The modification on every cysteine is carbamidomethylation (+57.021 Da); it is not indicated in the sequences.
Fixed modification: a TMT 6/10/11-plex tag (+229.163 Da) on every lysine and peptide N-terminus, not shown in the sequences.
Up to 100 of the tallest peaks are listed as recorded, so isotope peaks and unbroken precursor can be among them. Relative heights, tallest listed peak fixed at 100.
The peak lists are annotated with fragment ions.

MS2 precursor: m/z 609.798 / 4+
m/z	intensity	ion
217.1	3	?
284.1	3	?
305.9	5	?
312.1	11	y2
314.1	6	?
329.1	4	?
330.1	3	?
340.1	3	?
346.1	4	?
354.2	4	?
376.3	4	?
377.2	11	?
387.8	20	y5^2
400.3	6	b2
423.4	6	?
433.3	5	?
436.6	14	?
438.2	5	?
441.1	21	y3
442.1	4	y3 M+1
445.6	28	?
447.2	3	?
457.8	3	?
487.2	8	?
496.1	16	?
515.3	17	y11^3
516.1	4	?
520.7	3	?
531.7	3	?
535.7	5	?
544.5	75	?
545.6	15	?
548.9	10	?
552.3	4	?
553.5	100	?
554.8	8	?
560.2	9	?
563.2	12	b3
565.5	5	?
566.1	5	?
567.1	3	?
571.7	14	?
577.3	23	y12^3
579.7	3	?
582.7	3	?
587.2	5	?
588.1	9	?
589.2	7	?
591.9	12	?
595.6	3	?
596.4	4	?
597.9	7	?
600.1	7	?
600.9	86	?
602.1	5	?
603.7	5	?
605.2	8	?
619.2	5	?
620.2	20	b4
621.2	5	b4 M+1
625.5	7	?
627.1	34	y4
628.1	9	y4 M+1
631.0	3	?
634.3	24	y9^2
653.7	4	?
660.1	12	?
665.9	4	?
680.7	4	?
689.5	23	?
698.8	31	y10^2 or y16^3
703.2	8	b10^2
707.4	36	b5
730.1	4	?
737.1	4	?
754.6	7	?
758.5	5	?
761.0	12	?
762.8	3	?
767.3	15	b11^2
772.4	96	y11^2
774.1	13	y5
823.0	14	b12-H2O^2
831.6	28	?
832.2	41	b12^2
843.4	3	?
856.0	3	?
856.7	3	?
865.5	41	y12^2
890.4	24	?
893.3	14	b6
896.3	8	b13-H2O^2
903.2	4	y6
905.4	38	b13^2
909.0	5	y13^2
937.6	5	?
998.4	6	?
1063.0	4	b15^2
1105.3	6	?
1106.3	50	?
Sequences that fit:
1) LGYGSWFEHVQEFWEHR, probability 99%
PTMs: only the fixed ones
Molecular formula: C113[13C]4H155N28[15N]O29
Intensity explained: 42%
Backbone bonds with an ion: 12 of 16
Source protein: Sulfotransferase 4A1 (Sult4a1, P63046)
Species: Mus musculus
Measured neutral mass: 2435.163 Da

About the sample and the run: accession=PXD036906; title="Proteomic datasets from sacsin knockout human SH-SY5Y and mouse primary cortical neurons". The sample originates from Mus musculus. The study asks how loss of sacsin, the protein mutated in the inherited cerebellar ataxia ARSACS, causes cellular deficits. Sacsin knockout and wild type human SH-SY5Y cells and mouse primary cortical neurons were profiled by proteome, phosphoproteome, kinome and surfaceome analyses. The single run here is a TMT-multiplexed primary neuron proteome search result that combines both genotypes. Digestion enzyme: trypsin. The peptide ions were fragmented by CID. Expect fragment mass errors of up to 0.5 m/z.